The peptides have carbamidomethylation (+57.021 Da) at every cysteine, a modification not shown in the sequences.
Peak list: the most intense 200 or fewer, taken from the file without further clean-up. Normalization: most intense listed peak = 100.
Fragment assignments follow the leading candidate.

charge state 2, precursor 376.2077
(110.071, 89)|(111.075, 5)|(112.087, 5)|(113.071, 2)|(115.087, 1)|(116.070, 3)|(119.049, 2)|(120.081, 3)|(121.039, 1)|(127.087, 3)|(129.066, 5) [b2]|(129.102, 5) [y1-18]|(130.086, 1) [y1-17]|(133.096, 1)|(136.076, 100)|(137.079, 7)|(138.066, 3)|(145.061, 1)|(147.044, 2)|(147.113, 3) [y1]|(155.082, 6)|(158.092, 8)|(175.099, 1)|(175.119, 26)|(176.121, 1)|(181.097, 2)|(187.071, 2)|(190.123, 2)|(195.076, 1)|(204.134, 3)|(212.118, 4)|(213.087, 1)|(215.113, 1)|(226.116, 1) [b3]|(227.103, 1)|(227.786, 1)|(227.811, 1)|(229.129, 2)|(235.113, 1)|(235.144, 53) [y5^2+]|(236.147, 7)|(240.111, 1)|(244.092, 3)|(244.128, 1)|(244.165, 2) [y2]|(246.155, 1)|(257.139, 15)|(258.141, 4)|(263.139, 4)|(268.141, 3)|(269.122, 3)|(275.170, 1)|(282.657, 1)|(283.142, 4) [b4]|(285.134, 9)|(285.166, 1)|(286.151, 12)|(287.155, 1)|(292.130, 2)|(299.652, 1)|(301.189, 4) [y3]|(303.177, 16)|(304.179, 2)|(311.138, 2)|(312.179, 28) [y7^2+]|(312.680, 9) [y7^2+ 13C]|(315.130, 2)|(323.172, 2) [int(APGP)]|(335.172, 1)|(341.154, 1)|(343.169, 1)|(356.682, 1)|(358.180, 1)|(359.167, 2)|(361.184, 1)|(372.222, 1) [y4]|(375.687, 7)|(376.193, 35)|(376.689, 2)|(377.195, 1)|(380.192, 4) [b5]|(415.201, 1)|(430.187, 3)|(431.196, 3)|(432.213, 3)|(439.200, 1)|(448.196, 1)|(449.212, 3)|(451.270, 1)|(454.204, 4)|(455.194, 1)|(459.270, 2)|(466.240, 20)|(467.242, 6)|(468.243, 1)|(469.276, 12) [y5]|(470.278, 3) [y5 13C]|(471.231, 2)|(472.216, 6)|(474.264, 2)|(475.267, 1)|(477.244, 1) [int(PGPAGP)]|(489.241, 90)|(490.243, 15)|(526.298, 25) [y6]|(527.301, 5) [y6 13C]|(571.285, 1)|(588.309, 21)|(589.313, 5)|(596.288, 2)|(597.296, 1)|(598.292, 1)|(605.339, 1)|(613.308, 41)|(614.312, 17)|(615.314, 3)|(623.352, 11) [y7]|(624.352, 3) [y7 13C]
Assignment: GAPGPAGPK
Confidence: 0.99
Modified residues: none
Chemical formula: C33H54N10O10
Matched intensity: 21%
Bond coverage: 7 of 8
Taxon: Mus musculus
Observed mass: 750.401 Da
Order not shown by the fragments: G1-A2

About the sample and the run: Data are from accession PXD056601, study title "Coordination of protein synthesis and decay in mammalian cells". In terms of species, the sample is from Mus musculus. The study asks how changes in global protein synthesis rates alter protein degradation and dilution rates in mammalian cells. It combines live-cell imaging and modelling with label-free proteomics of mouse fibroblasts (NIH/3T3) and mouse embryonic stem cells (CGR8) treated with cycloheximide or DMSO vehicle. The digestion used trypsin. Acquisition: HCD on Orbitrap Exploris 480.